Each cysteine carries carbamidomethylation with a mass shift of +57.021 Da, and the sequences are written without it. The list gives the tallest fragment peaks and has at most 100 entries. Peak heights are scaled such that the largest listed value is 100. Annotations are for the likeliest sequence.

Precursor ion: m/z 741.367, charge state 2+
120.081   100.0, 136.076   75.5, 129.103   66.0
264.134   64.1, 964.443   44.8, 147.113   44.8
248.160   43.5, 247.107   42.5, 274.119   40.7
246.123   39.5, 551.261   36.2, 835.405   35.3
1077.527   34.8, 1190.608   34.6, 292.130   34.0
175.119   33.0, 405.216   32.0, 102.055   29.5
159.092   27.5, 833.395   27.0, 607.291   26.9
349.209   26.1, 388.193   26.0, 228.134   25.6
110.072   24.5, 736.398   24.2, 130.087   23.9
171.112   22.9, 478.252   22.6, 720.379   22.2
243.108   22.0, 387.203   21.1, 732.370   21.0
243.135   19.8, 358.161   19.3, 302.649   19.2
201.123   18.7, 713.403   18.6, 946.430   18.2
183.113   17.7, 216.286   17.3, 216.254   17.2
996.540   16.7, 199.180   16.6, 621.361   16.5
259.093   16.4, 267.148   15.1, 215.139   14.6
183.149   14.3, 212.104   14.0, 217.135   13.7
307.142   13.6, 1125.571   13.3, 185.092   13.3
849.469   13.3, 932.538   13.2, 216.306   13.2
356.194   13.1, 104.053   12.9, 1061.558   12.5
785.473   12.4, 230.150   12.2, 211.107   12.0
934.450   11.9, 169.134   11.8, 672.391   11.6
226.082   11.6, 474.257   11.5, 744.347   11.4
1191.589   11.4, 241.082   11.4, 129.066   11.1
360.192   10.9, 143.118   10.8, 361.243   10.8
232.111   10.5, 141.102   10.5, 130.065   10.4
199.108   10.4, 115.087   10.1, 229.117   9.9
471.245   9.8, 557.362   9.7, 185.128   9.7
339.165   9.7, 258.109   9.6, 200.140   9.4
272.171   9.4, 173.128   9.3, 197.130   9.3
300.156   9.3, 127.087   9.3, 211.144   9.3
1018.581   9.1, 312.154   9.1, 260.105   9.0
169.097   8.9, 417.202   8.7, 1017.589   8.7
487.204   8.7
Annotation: 147.113 is y(1) | 248.160 is y(2) | 349.209 is y(3) | 478.252 is y(4) | 607.291 is y(5) | 720.379 is y(6) | 835.405 is y(7) | 964.443 is y(8) | 1077.527 is y(9) | 1190.608 is y(10) | 292.130 is b(2) | 405.216 is b(3) | 129.103 is y(1)-H2O | 130.087 is y(1)-NH3 | 230.150 is y(2)-H2O | 946.430 is y(8)-H2O | 274.119 is b(2)-H2O | 387.203 is b(3)-H2O | 744.347 is b(6)-H2O | 264.134 is a(2) | 732.370 is precursor-H2O^2+ | 358.161 is int. LED | 471.245 is int. LLED | 487.204 is int. EDIE | 102.055 is immonium E | 136.076 is immonium Y
Top candidate: QYLLEDIEETTK
Assignment confidence: fairly high
Modified residues: none | Elemental formula: C65H104N14O25 | Bonds covered: 10 of 11 | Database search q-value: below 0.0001 | Neutral mass: 1480.719 Da | Residues the ladder does not order: Q1-Y2

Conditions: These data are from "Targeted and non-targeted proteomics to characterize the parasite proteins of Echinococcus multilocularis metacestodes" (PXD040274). The origin of the sample is Echinococcus multilocularis. Vesicle tissue lysed in 8 M urea, reduced, alkylated, short SDS-PAGE, lane cut into five slices, in-gel trypsin digestion; nanoLC C18 40-min gradient on Q Exactive, data-dependent top-10 label-free acquisition. The digestion used trypsin. Fragmentation was carried out by HCD.